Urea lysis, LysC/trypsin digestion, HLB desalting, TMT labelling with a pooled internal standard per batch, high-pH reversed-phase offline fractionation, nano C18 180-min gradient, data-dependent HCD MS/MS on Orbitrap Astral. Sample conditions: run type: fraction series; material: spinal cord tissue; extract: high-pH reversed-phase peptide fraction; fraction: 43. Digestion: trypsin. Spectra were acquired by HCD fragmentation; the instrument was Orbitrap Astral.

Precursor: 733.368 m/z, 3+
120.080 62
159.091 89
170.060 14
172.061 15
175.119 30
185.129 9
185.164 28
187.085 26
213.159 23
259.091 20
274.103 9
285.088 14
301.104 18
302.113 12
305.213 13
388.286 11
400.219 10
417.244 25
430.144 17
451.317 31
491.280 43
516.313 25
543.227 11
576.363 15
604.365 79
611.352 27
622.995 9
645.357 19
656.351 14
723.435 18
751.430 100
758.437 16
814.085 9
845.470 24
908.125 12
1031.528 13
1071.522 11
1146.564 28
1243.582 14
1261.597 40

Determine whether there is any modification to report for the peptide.
Yes, this peptide has a TMTpro tag on the N-terminus.

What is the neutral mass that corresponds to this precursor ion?
2197.082 Da. Working: subtract the proton mass 1.00728 from the m/z, then multiply by 3.

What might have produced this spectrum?
(tmtpro)-GELFWDDGESLEVLER (confident, 99%)

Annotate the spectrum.
y1 at 175.12 | y3 at 417.24 | y4 at 516.31 | y5 at 645.36 | y6 at 758.44 | y7 at 845.47 | y9 at 1031.53 | y10 at 1146.56 | y11 at 1261.60 | b2 at 491.28 | b3 at 604.37 | b4 at 751.43 | y3-NH3 at 400.22 | y11-H2O at 1243.58 | a3 at 576.36 | a4 at 723.44 | VL-CO internal at 185.16 | VL internal at 213.16 | GES internal at 274.10 | WD internal at 302.11 | imm F at 120.08 | imm W at 159.09 | tag ion at 305.21

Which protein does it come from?
Lysosomal alpha-glucosidase (GAA, P10253), residues 855 to 870.

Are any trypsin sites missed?
There are none.

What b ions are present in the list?
b2, b3 and b4.

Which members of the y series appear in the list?
y1, y3, y4, y5, y6, y7, y9, y10 and y11.